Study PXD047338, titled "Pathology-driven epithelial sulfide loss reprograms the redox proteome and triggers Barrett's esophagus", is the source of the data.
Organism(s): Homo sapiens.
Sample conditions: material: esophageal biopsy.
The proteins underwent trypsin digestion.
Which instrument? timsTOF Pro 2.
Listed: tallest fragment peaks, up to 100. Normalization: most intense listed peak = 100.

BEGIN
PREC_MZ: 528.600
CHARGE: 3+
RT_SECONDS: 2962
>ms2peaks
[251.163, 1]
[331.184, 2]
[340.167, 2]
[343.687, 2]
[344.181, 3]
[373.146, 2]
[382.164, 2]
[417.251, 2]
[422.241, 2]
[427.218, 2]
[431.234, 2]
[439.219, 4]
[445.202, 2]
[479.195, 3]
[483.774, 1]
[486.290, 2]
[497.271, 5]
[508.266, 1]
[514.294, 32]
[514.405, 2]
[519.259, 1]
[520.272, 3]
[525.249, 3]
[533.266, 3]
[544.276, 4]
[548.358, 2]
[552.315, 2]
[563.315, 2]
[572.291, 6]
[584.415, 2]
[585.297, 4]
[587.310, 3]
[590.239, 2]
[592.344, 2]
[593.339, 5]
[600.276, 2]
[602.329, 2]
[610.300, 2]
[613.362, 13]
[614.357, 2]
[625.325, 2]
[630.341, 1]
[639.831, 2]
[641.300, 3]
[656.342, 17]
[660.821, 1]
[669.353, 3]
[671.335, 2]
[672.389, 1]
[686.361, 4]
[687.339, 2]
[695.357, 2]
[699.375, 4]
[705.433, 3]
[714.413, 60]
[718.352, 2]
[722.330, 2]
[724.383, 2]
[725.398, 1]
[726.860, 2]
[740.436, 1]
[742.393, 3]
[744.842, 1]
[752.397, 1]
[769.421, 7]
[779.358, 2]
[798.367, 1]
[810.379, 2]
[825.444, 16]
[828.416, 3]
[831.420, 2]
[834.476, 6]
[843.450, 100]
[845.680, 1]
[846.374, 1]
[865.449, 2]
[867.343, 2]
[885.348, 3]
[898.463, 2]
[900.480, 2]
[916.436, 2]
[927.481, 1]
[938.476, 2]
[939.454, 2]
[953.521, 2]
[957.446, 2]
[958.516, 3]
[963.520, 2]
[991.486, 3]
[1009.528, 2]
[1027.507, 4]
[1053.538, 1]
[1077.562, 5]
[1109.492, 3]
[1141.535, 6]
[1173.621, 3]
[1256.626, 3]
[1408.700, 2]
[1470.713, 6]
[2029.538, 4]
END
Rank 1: IESLNEELAYM[+15.9949]KK, good, 90%
Mods: oxidation on M11
Molecular formula: C69H114N16O24S
Termini: one end was not made by the enzyme
Stretches of unproven order: S3-L4, M11-K13
Peak annotations:
422.24	y3
585.30	y4
592.34	y5-CH4SO
656.34	y5
671.34	y11++
726.86	y12-H2O++
752.40	y6-NH3
769.42	y6
898.46	y7
1027.51	y8
1141.54	y9
1470.71	y12